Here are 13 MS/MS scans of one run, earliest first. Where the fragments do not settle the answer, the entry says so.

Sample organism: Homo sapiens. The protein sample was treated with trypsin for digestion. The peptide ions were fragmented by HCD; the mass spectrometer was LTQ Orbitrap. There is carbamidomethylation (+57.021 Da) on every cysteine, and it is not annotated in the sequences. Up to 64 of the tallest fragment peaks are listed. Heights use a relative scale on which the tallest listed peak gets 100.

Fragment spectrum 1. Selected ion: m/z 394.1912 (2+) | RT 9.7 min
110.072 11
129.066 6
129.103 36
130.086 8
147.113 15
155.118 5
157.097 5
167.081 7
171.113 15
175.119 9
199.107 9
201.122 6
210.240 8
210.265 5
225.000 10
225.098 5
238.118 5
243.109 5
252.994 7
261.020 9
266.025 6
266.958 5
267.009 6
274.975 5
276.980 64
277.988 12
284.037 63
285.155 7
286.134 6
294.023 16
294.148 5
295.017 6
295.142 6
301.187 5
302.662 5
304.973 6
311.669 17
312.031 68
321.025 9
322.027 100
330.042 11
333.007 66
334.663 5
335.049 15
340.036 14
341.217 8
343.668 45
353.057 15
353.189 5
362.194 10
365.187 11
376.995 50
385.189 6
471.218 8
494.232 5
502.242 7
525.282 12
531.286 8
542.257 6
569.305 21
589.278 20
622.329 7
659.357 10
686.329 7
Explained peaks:
- 147.113: y1 +K
- 294.148: y2 +M(ox)
- 365.187: y3 +A
- 502.242: y4 +H
- 589.278: y5 +S
- 295.142: y5^2
- 686.329: y6 +P
- 343.668: y6^2
- 199.107: b2 +TP
- 494.232: b5 +SHA
- 129.103: y1-H2O
- 130.086: y1-NH3
- 301.187: y3-CH4SO
- 243.109: y4-NH3^2
- 525.282: y5-CH4SO
- 622.329: y6-CH4SO
- 311.669: y6-CH4SO^2
- 334.663: y6-H2O^2
- 171.113: a2
- 362.194: p-CH4SO^2
- 385.189: p-H2O^2
- 110.072: immonium H
Sequences that fit: {"TPSHAM(ox)K": "99%"}

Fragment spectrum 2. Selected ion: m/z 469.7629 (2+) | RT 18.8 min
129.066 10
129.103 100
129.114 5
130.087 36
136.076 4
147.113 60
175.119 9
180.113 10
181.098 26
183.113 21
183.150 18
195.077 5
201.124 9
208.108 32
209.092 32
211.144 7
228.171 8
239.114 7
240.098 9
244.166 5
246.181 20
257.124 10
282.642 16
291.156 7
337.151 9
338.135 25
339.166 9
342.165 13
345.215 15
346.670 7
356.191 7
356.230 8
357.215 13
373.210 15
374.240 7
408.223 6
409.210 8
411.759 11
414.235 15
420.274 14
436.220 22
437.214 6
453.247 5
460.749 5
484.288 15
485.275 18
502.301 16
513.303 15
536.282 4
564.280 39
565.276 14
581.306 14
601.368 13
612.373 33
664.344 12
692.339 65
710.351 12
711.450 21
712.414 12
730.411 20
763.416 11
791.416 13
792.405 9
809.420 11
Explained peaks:
- 147.113: y1 +K
- 710.351: y7
- 809.420: y8 +V
- 228.171: b2 +KV
- 356.230: b4 +AG
- 484.288: b5 +Q
- 129.103: y1-H2O
- 130.087: y1-NH3
- 436.220: y4-H2O
- 564.280: y5-H2O
- 282.642: y5-H2O^2
- 692.339: y7-H2O
- 346.670: y7-H2O^2
- 211.144: b2-NH3
- 460.749: p-NH3^2
- 257.124: AGQ internal
- 356.191: VAGQ internal
- 136.076: immonium Y
Sequences that fit: {"KVAGQSGYK with an M+1 precursor": "99%"}

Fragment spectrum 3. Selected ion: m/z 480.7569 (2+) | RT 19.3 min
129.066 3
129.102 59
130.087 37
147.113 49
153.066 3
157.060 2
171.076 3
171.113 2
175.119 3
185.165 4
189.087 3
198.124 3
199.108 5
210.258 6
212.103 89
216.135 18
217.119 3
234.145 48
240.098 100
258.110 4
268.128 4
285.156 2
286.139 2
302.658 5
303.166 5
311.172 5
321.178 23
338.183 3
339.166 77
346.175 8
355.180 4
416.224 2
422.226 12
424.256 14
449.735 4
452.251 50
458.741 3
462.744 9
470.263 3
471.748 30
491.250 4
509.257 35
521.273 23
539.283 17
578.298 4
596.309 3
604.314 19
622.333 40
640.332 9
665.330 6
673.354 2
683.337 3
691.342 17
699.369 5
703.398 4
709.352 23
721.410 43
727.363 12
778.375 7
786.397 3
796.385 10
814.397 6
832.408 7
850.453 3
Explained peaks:
- 147.113: y1 +K
- 234.145: y2 +S
- 321.178: y3 +S
- 422.226: y4 +T
- 509.257: y5 +S
- 721.410: y7 +VI
- 240.098: b2 +QE(-h2o)
- 339.166: b3 +V
- 452.251: b4 +I
- 539.283: b5 +S
- 640.332: b6 +T
- 727.363: b7 +S
- 814.397: b8 +S
- 129.102: y1-H2O
- 130.087: y1-NH3
- 216.135: y2-H2O
- 217.119: y2-NH3
- 303.166: y3-H2O
- 491.250: y5-H2O
- 703.398: y7-H2O
- 521.273: b5-H2O
- 709.352: b7-H2O
- 796.385: b8-H2O
- 212.103: a2
- 311.172: a3
- 424.256: a4
- 699.369: a7
- 786.397: a8
- 471.748: p-H2O^2
- 171.076: ST-H2O internal
- 189.087: ST internal
Sequences that fit: {"QE(-h2o)VISTSSK": "85%"}

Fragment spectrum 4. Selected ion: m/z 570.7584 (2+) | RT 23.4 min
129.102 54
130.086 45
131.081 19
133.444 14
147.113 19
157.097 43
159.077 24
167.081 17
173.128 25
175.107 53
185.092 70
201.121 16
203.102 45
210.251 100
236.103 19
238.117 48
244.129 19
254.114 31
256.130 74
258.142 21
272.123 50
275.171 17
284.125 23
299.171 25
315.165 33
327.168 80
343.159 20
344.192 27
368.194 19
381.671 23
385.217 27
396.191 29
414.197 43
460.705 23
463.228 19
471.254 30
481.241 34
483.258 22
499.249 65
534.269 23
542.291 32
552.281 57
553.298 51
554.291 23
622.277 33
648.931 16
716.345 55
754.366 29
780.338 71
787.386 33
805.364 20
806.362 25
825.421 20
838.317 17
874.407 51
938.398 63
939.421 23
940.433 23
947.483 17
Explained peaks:
- 622.277: y5
- 780.338: y7 +GT
- 938.398: y9 +SA
- 203.102: b2 +TT
- 716.345: y7-CH4SO
- 381.671: y7-H2O^2
- 787.386: y8-CH4SO
- 460.705: y9-H2O^2
- 185.092: b2-H2O
- 272.123: b3-H2O
- 343.159: b4-H2O
- 175.107: a2
Sequences that fit: {"TTSAGTGGM(ox)WR": "30%", "TTSAGTGGMW(ox)R": "10%"}
The doubt is over which residue is modified.

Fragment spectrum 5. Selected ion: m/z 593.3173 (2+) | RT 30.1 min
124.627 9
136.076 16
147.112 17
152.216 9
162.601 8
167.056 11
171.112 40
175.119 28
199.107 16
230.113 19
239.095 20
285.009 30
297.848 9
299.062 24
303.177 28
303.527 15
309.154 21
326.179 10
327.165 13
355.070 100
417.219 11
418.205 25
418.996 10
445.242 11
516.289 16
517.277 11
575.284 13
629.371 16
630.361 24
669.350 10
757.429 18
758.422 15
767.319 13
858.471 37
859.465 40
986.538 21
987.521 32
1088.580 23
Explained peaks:
- 175.119: y1 +R
- 517.277: y5
- 859.465: y9
- 987.521: y11 +AG
- 1088.580: y12 +T
- 199.107: b2 +PT
- 327.165: b4 +AG
- 669.350: b8
- 309.154: b4-H2O
- 171.112: a2
- 230.113: TAG internal
Sequences that fit: {"PTAGLAGTGVQ(deam)GR": "50%", "PTGADLLTPGSR with an M+1 precursor": "5%"}
The evidence is split between these peptides.

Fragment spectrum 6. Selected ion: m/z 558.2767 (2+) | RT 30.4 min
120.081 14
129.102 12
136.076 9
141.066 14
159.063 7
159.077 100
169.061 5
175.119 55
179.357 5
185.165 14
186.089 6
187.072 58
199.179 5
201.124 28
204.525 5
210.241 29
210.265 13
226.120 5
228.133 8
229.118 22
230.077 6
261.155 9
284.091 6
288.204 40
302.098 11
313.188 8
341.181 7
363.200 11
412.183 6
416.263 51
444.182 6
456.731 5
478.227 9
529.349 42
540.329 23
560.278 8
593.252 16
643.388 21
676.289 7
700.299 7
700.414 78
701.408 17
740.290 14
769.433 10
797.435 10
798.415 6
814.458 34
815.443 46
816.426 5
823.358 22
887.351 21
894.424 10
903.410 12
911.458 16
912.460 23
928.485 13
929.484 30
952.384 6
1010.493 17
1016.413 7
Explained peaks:
- 175.119: y1 +R
- 288.204: y2 +L
- 416.263: y3 +Q
- 529.349: y4 +L
- 643.388: y5 +N
- 700.414: y6 +G
- 815.443: y7 +N(deam)
- 929.484: y8 +N
- 187.072: b2 +DA
- 700.299: b7
- 798.415: y7-NH3
- 912.460: y8-NH3
- 456.731: y8-NH3^2
- 169.061: b2-H2O
- 284.091: b3-NH3
- 159.077: a2
- 186.089: AN internal
- 228.133: NL internal
- 230.077: NN(deam) internal
Sequences that fit: {"DANN(deam)GNLQLR": "75%", "DAN(deam)NGNLQLR": "25%"}
The doubt is over which residue is modified.

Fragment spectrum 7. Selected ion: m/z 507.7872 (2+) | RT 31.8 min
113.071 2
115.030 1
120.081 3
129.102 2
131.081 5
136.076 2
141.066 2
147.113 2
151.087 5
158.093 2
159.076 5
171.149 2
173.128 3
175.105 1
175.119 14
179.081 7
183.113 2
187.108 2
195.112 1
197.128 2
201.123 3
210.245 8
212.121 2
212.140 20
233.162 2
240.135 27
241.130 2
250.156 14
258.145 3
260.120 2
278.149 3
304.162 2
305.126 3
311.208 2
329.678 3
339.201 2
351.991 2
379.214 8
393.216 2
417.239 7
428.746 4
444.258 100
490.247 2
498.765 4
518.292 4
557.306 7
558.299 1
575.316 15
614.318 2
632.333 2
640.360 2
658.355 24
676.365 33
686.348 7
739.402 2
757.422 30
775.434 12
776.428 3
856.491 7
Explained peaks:
- 175.119: y1 +R
- 304.162: y2 +E
- 518.292: y4 +TL
- 575.316: y5 +G
- 658.355: y6 +T(-h2o)
- 329.678: y6^2
- 757.422: y7 +V
- 379.214: y7^2
- 856.491: y8 +V
- 428.746: y8^2
- 159.076: b2 +GT
- 258.145: b3 +V
- 158.093: y1-NH3
- 557.306: y5-H2O
- 739.402: y7-H2O
- 141.066: b2-H2O
- 240.135: b3-H2O
- 339.201: b4-H2O
- 131.081: a2
Sequences that fit: {"GTVVT(-h2o)GTLER": "85%"}

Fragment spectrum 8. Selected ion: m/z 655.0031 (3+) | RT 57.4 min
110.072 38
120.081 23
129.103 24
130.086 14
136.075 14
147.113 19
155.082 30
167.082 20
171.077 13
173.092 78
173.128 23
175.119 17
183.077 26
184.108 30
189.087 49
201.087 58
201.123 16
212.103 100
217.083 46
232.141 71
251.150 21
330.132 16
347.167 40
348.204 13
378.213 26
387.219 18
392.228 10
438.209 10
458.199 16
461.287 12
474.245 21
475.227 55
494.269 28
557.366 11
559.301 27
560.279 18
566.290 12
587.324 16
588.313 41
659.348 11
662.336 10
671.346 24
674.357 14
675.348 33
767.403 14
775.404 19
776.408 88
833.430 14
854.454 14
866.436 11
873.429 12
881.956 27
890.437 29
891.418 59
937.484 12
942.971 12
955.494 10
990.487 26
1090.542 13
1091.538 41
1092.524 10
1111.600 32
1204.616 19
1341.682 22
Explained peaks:
- 175.119: y1 +R
- 232.141: y2 +G
- 347.167: y3 +N(deam)
- 475.227: y4 +Q
- 588.313: y5 +L
- 675.348: y6 +S
- 891.418: y8 +DT
- 990.487: y9 +V
- 1091.538: y10 +T
- 1204.616: y11 +L
- 1341.682: y12 +H
- 671.346: y12^2
- 776.408: y14^2 +PI
- 833.430: y15^2 +N
- 881.956: y16^2 +P
- 201.087: b2 +EA
- 866.436: b16^2
- 458.199: y4-NH3
- 662.336: y12-H2O^2
- 767.403: y14-H2O^2
- 183.077: b2-H2O
- 854.454: b8-H2O
- 955.494: b9-H2O
- 173.092: a2
- 171.077: TS-H2O internal
- 173.128: TV-CO internal
- 184.108: PN-CO internal
- 189.087: TS internal
- 201.123: TV internal
- 212.103: PN internal
- 217.083: DT internal
- 251.150: IH internal
- 348.204: PIH internal
- 461.287: PIHL internal
- 559.301: PNPIH internal
- 110.072: immonium H
Sequences that fit: {"EAPNPIHLTVDTSLQN(deam)GR": "99%"}

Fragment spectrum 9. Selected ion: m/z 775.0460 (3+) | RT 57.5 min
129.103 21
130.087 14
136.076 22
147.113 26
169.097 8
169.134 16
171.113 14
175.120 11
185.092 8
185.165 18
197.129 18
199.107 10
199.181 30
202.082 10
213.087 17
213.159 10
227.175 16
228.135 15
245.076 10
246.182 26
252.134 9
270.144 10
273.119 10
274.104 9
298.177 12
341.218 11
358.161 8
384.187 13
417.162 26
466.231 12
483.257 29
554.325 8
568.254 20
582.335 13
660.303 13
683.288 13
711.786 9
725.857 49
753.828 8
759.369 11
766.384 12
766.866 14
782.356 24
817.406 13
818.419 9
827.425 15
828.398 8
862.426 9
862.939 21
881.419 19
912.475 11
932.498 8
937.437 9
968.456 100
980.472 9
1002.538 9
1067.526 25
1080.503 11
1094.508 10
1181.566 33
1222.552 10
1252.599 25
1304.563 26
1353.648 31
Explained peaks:
- 417.162: y4
- 937.437: y10
- 660.303: b6
- 759.369: b7 +V
- 828.398: b8-H2O
- 129.103: a2
Sequences that fit: {"VGEM(ox)INVSVSGPSLLAAHGAPDAD": "60%"}

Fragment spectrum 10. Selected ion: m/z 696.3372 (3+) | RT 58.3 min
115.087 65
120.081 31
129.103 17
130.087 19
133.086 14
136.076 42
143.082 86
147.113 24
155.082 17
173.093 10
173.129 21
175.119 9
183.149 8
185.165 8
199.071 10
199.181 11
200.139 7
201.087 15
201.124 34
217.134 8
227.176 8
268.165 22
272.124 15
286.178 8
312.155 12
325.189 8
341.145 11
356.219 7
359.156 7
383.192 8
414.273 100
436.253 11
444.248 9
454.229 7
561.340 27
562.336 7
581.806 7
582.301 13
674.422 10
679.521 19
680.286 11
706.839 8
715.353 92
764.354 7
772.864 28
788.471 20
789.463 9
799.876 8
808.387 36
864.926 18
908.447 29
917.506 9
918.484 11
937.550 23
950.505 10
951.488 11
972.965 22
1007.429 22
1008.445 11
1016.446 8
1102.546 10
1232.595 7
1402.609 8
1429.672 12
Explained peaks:
- 147.113: y1 +K
- 414.273: y4 +PGL
- 561.340: y5 +F
- 674.422: y6 +L
- 788.471: y7 +N
- 917.506: y8 +E
- 715.353: y12^2
- 772.864: y13^2 +D
- 808.387: y14^2 +A
- 864.926: y15^2 +L
- 908.447: y16^2 +S
- 972.965: y17^2 +E
- 143.082: b2 +AA
- 272.124: b3 +E
- 359.156: b4 +S
- 1007.429: b10
- 129.103: y1-H2O
- 130.087: y1-NH3
- 706.839: y12-NH3^2
- 764.354: y13-NH3^2
- 799.876: y14-NH3^2
- 341.145: b4-H2O
- 454.229: b5-H2O
- 115.087: a2
- 155.082: PG internal
- 173.093: AE-CO internal
- 173.129: SL-CO internal
- 201.087: AE internal
- 201.124: SL internal
- 268.165: PGL internal
- 120.081: immonium F
- 136.076: immonium Y
Sequences that fit: {"AAESLADPTEYENLFPGLK and a sodium ion in place of a proton (+21.982 Da), position not fixed by the fragments": "90%"}

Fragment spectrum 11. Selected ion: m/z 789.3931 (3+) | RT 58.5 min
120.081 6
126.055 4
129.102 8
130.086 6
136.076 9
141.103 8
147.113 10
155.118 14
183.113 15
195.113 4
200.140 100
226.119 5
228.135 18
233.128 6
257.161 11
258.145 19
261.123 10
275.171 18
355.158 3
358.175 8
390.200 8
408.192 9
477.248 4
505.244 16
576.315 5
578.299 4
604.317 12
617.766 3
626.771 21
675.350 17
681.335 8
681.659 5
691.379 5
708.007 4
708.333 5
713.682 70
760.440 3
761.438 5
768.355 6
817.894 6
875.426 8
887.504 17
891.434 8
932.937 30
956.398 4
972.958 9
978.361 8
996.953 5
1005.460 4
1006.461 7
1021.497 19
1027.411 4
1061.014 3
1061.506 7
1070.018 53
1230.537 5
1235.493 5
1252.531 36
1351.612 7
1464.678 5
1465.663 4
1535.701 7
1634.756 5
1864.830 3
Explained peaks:
- 147.113: y1 +K
- 275.171: y2 +Q
- 390.200: y3 +D
- 1027.411: y8
- 1252.531: y10 +PQ
- 626.771: y10^2
- 1351.612: y11 +V
- 1464.678: y12 +L
- 1535.701: y13 +A
- 768.355: y13^2
- 1634.756: y14 +V
- 817.894: y14^2
- 891.434: y15^2 +F
- 972.958: y16^2 +Y
- 1021.497: y17^2 +P
- 1070.018: y18^2 +P
- 713.682: y18^3
- 228.135: b2 +NI
- 129.102: y1-H2O
- 130.086: y1-NH3
- 257.161: y2-H2O
- 258.145: y2-NH3
- 1235.493: y10-NH3
- 617.766: y10-H2O^2
- 1061.014: y18-H2O^2
- 1061.506: y18-NH3^2
- 200.140: a2
- 195.113: PP internal
- 226.119: PQ internal
- 233.128: PY-CO internal
- 261.123: PY internal
- 358.175: PPY internal
- 408.192: PYF internal
- 505.244: PPYF internal
- 578.299: PYFVA internal
- 604.317: PPYFV internal
- 675.350: PPYFVA internal
- 691.379: PYFVAL internal
- 120.081: immonium F
- 136.076: immonium Y
Sequences that fit: {"NIPPYFVALVPQEEELDDQK with a sodium ion in place of a proton (+21.982 Da) (unlocalised)": "90%"}

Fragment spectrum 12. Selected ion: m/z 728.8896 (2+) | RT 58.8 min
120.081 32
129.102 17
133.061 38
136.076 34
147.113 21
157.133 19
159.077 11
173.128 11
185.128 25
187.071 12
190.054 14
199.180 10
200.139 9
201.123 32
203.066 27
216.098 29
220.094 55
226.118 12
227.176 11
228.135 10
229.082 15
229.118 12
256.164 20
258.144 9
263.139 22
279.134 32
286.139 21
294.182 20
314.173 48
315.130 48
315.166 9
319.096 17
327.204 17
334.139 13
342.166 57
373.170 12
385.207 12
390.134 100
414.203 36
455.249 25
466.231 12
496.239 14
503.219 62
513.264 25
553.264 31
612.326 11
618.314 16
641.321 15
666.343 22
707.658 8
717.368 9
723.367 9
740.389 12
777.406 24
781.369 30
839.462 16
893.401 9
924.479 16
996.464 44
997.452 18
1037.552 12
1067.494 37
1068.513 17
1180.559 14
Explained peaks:
- 133.061: y1 +N
- 220.094: y2 +S
- 618.314: y6
- 717.368: y7 +V
- 187.071: b2 +DA
- 315.130: b3 +Q
- 414.203: b4 +V
- 513.264: b5 +V
- 641.321: b6 +Q
- 740.389: b7 +V
- 839.462: b8 +V
- 203.066: y2-NH3
- 315.166: y3-H2O
- 373.170: y4-NH3
- 496.239: b5-NH3
- 723.367: b7-NH3
- 159.077: a2
- 258.144: GLS internal
- 286.139: LDG internal
- 327.204: QVV internal
- 385.207: VLDG internal
Sequences that fit: {"DAQVVQVVLDGLSN": "99%"}

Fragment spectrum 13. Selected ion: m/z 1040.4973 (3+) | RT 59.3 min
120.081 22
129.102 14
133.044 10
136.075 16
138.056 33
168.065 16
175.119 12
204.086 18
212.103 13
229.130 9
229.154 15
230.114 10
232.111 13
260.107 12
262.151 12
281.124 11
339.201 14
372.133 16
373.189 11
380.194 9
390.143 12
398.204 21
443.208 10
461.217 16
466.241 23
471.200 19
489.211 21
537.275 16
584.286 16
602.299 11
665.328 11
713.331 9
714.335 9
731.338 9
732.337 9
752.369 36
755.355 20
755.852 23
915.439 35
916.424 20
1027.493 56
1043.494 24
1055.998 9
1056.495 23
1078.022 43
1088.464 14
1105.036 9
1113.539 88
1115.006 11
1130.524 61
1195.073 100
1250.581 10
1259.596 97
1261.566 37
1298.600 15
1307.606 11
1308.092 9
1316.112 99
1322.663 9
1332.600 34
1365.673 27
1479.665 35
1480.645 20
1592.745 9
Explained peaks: no ion series assigned
Sequences that fit: no reliable match